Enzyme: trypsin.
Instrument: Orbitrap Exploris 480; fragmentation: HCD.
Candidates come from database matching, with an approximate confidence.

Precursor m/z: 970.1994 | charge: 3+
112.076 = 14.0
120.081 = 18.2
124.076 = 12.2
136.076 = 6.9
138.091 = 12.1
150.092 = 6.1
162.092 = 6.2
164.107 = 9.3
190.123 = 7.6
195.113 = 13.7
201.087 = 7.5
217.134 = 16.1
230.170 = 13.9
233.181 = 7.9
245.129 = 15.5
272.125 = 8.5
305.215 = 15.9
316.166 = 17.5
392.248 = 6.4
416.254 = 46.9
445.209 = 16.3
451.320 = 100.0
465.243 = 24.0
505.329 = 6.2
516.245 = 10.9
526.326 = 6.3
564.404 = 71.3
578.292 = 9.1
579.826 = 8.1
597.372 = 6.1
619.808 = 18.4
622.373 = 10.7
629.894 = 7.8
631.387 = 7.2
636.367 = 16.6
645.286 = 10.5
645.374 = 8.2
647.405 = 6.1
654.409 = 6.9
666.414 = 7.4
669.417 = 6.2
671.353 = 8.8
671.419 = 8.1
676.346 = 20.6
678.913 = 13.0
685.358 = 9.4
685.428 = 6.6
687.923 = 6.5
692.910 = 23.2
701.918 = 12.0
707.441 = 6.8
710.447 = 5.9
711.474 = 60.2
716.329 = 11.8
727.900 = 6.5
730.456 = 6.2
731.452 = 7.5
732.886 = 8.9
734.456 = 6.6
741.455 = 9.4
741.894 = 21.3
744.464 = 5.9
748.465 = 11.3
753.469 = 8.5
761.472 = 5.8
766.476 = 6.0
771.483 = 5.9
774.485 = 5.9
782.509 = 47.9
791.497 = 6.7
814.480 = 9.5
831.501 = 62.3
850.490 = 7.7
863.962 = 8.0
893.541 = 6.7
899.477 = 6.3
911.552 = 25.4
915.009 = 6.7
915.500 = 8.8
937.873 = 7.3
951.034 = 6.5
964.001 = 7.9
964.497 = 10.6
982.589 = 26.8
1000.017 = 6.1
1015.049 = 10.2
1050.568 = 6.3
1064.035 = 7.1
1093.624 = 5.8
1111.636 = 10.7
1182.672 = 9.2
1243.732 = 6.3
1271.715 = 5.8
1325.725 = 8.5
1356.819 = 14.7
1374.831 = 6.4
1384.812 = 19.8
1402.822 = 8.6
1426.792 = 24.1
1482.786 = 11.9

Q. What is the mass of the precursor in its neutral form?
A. Multiplying (m/z − 1.00728) by 3 gives a neutral mass of 2907.576 Da.

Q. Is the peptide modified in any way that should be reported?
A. Yes. Modification entry: a TMTpro tag on the N-terminus, phosphorylation on T5 and a TMTpro tag on K20.

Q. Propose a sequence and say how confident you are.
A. (+304.21)-SLSRT(+79.97)PETLLPFAEAEAFLK(+304.21)
ID confidence: near certain, 99%
Runners-up: n/a

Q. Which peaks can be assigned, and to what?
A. 120.081 is imm. F | 201.087 is AE internal | 217.134 is PF-28 internal | 245.129 is PF internal | 272.125 is AEA internal | 305.215 is tag ion | 316.166 is PFA internal | 392.248 is b1 | 416.254 is b5-98(2+) | 445.209 is PFAE internal | 451.320 is y1 | 465.243 is b5(2+) | 505.329 is b2 | 516.245 is PFAEA internal | 564.404 is y2 | 578.292 is b7(2+) | 579.826 is b8-98(2+) | 619.808 is b8-18(2+) | 636.367 is b9-98(2+) | 645.286 is PFAEAE internal | 676.346 is b9-18(2+) | 685.358 is b9(2+) | 692.910 is b10-98(2+) | 711.474 is y3 | 730.456 is b4-18 | 732.886 is b10-18(2+) | 741.894 is b10(2+) | 748.465 is b4 | 782.509 is y4 | 831.501 is b5-98 | 850.490 is b13-98(2+) | 863.962 is b12(2+) | 893.541 is y5-18 | 899.477 is b13(2+) | 911.552 is y5 | 915.009 is b14-98(2+) | 964.001 is b14(2+) | 964.497 is b14(2+) 13C | 982.589 is y6 | 1015.049 is b16-98(2+) | 1050.568 is b17-98(2+) | 1064.035 is b16(2+) | 1093.624 is y7-18 | 1111.636 is y7 | 1182.672 is y8 | 1384.812 is b10-98 | 1426.792 is y10 | 1482.786 is b10